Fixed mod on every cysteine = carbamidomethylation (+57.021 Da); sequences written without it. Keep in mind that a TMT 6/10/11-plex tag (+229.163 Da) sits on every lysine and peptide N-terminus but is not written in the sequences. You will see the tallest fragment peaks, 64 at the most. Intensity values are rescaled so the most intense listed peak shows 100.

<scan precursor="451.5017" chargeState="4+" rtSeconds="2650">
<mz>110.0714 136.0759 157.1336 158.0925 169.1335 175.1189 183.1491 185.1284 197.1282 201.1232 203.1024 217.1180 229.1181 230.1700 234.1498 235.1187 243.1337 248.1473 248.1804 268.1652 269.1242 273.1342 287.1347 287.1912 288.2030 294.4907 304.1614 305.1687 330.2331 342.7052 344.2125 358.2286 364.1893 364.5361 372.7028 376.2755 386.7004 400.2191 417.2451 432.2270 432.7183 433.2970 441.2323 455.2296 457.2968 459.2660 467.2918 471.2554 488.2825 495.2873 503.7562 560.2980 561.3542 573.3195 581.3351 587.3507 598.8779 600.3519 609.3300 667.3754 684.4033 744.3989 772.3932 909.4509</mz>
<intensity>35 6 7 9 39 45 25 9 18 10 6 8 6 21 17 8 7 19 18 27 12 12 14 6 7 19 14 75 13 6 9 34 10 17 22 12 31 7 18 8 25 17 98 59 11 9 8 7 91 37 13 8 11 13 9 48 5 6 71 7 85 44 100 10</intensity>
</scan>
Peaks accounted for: 175.1189 y1, 304.1614 y2, 417.2451 y3, 488.2825 y4, 587.3507 y5, 684.4033 y6, 342.7052 y6++, 287.1912 b1, 358.2286 b2, 495.2873 b3, 248.1473 b3++, 609.3300 b4, 305.1687 b4++, 772.3932 b5, 386.7004 b5++, 909.4509 b6, 455.2296 b6++, 503.7562 b7++, 560.2980 b8++, 158.0925 y1-NH3, 287.1347 y2-NH3, 400.2191 y3-NH3, 471.2554 y4-NH3, 667.3754 y6-NH3, 330.2331 a2, 467.2918 a3, 581.3351 a4, 744.3989 a5, 157.1336 internal AL-CO, 169.1335 internal PV-CO, 185.1284 internal AL, 197.1282 internal PV, 235.1187 internal HP, 243.1337 internal LE, 268.1652 internal PVA, 110.0714 imm(H), 136.0759 imm(Y), 230.1700 cleaved tag
Possible peptides:
  GAHNYHPLPVALER (prob. 99%)
Mods: only the fixed ones; Formula: C79[13C]4H128N23[15N]O21; Theoretical neutral mass: 1801.9790 Da; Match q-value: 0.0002; Protein's organism: Mus musculus; Measured neutral mass: 1801.978 Da

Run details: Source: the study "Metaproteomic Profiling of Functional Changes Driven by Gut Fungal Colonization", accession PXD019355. The specimen is from Mus musculus. The proteins had been digested by trypsin. MS2 spectra: HCD, acquired on Orbitrap Fusion Lumos.